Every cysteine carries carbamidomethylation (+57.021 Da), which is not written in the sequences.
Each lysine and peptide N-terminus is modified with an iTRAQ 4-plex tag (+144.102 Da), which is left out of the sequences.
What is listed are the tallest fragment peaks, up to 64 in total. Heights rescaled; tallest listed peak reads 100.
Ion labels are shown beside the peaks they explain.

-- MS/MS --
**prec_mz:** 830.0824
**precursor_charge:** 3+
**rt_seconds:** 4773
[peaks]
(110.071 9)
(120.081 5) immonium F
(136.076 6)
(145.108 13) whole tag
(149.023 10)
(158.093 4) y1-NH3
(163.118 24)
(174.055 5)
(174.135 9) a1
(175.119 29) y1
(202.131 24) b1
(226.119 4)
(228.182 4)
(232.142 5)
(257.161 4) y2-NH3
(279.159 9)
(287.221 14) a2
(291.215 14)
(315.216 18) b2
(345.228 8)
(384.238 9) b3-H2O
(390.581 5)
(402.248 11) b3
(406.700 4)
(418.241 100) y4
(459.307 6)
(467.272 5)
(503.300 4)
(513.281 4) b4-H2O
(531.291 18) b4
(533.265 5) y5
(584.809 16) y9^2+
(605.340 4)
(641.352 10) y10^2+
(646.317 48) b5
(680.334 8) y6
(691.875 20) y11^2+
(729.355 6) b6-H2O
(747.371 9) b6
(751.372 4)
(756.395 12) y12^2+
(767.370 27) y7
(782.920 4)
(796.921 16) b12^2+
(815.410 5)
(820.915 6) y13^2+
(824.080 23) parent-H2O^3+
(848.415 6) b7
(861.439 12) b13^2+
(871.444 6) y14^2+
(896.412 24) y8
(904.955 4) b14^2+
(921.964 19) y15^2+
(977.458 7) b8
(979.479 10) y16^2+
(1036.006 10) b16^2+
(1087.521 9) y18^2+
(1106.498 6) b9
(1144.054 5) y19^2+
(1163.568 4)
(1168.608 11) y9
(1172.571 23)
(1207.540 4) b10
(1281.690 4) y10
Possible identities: {"GLSEDTTEETLKESFDGSVR": "99%"}
Mods: only the fixed ones
Theoretical neutral mass: 2487.2220 Da
Precursor mass error: +1.3 ppm
Explained intensity: 78%
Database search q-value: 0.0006
From protein: Nucleolin (NCL, P19338)
Protein's organism: Homo sapiens
Residues whose order the peaks leave open: G17-V19

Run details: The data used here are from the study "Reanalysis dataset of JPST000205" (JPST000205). The sample analysed here came from Homo sapiens. The sample: strain: HCT116; material: cells; health: colorectal cancer; itraq mix: metastatic clone (116, 117) vs non-metastatic parent clone (114, 115). Protease for the digest: trypsin. Instrument used: LTQ Orbitrap Velos.